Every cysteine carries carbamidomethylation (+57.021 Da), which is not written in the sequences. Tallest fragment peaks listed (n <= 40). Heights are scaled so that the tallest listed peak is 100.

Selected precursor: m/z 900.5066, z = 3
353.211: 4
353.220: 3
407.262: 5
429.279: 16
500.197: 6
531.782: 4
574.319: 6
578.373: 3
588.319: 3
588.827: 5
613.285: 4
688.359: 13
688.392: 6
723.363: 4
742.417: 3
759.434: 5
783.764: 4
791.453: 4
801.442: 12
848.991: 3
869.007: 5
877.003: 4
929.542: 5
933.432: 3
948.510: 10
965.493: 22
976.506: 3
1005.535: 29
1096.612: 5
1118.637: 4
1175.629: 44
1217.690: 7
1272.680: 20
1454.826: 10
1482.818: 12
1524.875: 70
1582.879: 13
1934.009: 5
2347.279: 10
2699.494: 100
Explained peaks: 353.220 [b3], 407.262 [int. PPIV], 429.279 [y4], 500.197 [int. PSGEE], 531.782 [b10²⁺], 588.319 [b11²⁺], 613.285 [int. PSGEEI], 688.359 [y7], 723.363 [b7], 791.453 [b15²⁺], 801.442 [y8], 948.510 [y9], 965.493 [b9], 1005.535 [y10], 1118.637 [y11], 1175.629 [b11], 1217.690 [y12], 1272.680 [b12], 1454.826 [a14], 1482.818 [b14], 1524.875 [y15], 2347.279 [y23], 2699.494 [p]
Best candidate: [-17.0265]-QKLPSGEEIPLPPIVLGFLGSDPGKK
Certainty: near certain
PTMs: cyclisation to pyroglutamate on the N-terminus | Theoretical neutral mass: 2698.4946 Da | Matched intensity: 83% | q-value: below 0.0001 | Neutral mass: 2698.498 Da | Stretches of unproven order: Q1-L3, P4-E7, E8-I9, P13-I14, G20-D22, P23-K26

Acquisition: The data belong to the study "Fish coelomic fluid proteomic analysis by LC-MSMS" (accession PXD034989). The digest was prepared with trypsin. Acquired on timsTOF Pro.